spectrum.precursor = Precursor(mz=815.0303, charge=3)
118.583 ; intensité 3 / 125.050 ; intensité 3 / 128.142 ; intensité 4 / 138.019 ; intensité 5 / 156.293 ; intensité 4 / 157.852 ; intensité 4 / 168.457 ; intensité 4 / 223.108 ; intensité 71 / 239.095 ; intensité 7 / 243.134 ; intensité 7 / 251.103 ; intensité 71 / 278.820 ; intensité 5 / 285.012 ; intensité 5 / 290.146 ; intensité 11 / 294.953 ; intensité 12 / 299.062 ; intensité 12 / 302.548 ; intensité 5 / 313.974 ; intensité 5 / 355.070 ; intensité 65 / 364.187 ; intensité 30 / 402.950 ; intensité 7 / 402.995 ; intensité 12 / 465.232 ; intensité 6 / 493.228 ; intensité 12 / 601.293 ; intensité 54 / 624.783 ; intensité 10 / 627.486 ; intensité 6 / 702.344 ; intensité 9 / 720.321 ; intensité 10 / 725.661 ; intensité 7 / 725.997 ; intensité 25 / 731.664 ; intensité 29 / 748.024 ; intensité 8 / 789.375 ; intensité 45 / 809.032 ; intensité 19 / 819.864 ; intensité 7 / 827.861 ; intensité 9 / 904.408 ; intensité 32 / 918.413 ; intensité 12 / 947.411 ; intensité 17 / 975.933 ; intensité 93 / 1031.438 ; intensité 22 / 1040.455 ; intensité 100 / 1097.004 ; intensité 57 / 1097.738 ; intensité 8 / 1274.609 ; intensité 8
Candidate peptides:
  SYLEGSSDN(+0.98)QLKDSESTPVDDR | 55%
  SYLEGSSDNQ(+0.98)LKDSESTPVDDR | 35%
These differ only in where the modification sits.
Source protein: Probable ATP-dependent RNA helicase DDX20 (DDX20, Q9UHI6) | Position in protein: 672-693 | Species: Homo sapiens
Labelled peaks for the leading candidate:
118.583 ; intensité 3 <unassigned> / 125.050 ; intensité 3 <unassigned> / 128.142 ; intensité 4 <unassigned> / 138.019 ; intensité 5 <unassigned> / 156.293 ; intensité 4 <unassigned> / 157.852 ; intensité 4 <unassigned> / 168.457 ; intensité 4 <unassigned> / 223.108 ; intensité 71 <a(2)> / 239.095 ; intensité 7 <unassigned> / 243.134 ; intensité 7 <LE internal> / 251.103 ; intensité 71 <b(2)> / 278.820 ; intensité 5 <unassigned> / 285.012 ; intensité 5 <unassigned> / 290.146 ; intensité 11 <y(2)> / 294.953 ; intensité 12 <unassigned> / 299.062 ; intensité 12 <unassigned> / 302.548 ; intensité 5 <unassigned> / 313.974 ; intensité 5 <unassigned> / 355.070 ; intensité 65 <unassigned> / 364.187 ; intensité 30 <b(3)> / 402.950 ; intensité 7 <unassigned> / 402.995 ; intensité 12 <unassigned> / 465.232 ; intensité 6 <a(4)> / 493.228 ; intensité 12 <b(4)> / 601.293 ; intensité 54 <y(5)> / 624.783 ; intensité 10 <y(11)^2> / 627.486 ; intensité 6 <unassigned> / 702.344 ; intensité 9 <y(6)> / 720.321 ; intensité 10 <unassigned> / 725.661 ; intensité 7 <unassigned> / 725.997 ; intensité 25 <unassigned> / 731.664 ; intensité 29 <y(20)^3> / 748.024 ; intensité 8 <unassigned> / 789.375 ; intensité 45 <y(7)> / 809.032 ; intensité 19 <p-18^3> / 819.864 ; intensité 7 <unassigned> / 827.861 ; intensité 9 <b(15)^2> / 904.408 ; intensité 32 <unassigned> / 918.413 ; intensité 12 <y(8)> / 947.411 ; intensité 17 <y(17)^2> / 975.933 ; intensité 93 <y(18)^2> / 1031.438 ; intensité 22 <y(19)-18^2> / 1040.455 ; intensité 100 <y(19)^2> / 1097.004 ; intensité 57 <y(20)^2> / 1097.738 ; intensité 8 <unassigned> / 1274.609 ; intensité 8 <unassigned>

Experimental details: Sample: Homo sapiens. The protease here was trypsin. Fragmentation technique: HCD.